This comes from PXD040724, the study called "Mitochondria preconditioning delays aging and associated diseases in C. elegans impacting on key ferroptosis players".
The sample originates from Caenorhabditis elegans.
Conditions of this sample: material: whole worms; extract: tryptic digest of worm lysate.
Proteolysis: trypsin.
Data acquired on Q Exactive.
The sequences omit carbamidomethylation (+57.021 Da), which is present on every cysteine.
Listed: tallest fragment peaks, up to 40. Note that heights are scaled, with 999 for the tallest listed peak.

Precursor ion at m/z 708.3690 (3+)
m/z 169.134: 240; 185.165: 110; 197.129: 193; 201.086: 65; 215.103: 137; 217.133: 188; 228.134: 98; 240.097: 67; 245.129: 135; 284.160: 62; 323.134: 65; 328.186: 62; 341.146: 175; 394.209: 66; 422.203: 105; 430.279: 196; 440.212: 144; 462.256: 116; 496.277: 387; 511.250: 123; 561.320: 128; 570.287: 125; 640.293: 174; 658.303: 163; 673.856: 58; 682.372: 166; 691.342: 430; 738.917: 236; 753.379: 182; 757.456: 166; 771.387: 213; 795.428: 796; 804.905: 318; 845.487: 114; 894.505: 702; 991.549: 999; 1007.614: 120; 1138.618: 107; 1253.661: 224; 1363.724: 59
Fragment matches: 462.256 [y4] | 561.320 [y5] | 795.428 [y7] | 894.505 [y8] | 991.549 [y9] | 496.277 [y9(2+)] | 1138.618 [y10] | 1253.661 [y11] | 658.303 [b6] | 771.387 [b7] | 240.097 [b2-H2O] | 341.146 [b3-H2O] | 440.212 [b4-H2O] | 511.250 [b5-H2O] | 640.293 [b6-H2O] | 753.379 [b7-H2O] | 169.134 [PV-CO internal] | 197.129 [PV internal] | 201.086 [AE internal] | 215.103 [VD internal] | 217.133 [FP-CO internal] | 245.129 [FP internal] | 284.160 [PVS internal] | 328.186 [LVD internal]
Suggested sequence: EQTVAELVDFPVSFVESVK
Conf.: 99%
Modified residues: none
Molecular formula: C97H151N21O32
Monoisotopic mass: 2122.0834 Da
Error: +0.8 ppm
Matched intensity: 70%
Cleavages seen: 9 of 18
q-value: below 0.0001
Protein: Vitellogenin-5 (vit-5, P06125)
Neutral mass: 2122.085 Da